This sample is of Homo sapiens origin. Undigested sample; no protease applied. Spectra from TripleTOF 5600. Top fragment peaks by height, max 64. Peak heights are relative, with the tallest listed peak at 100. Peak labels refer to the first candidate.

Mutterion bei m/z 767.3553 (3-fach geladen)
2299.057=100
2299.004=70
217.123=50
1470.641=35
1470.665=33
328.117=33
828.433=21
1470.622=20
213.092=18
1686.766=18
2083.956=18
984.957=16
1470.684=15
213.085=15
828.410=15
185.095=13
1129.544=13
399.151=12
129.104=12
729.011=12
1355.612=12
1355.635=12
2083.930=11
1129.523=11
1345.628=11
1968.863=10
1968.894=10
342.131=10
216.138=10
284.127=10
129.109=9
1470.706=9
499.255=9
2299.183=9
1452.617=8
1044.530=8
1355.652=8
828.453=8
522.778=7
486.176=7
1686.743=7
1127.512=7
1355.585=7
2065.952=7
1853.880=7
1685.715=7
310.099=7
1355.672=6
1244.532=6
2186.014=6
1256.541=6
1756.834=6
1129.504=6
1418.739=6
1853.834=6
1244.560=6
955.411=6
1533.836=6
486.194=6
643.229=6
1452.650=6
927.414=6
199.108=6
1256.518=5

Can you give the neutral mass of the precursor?
The m/z less the proton mass (1.00728), all multiplied by 3, is 2299.044 Da.

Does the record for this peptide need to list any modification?
No, nothing to report.

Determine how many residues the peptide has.
20 residues in total.

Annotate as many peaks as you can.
{"y2 +PT": 217.123, "y9": 1044.530, "y9^2+": 522.778, "y11 +WD": 1345.628, "y14 +PED": 1686.766, "y19^3+": 729.011, "b2 +DP": 213.085, "b3 +D": 328.117, "b4 +A": 399.151, "b5 +S": 486.176, "b9": 955.411, "b11 +WD": 1256.518, "b16": 1853.880, "b16^2+": 927.414, "b17 +D": 1968.894, "b17^2+": 984.957, "b18 +D": 2083.930, "y2-H2O": 199.108, "b3-H2O": 310.099, "b18-H2O": 2065.952, "a2": 185.095, "internal-PDA": 284.127, "internal-PED": 342.131, "internal-PDASK": 499.255, "internal-PEDWD": 643.229}

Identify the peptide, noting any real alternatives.
DPDASKPEDWDERAKIDDPT (very strong, 99%)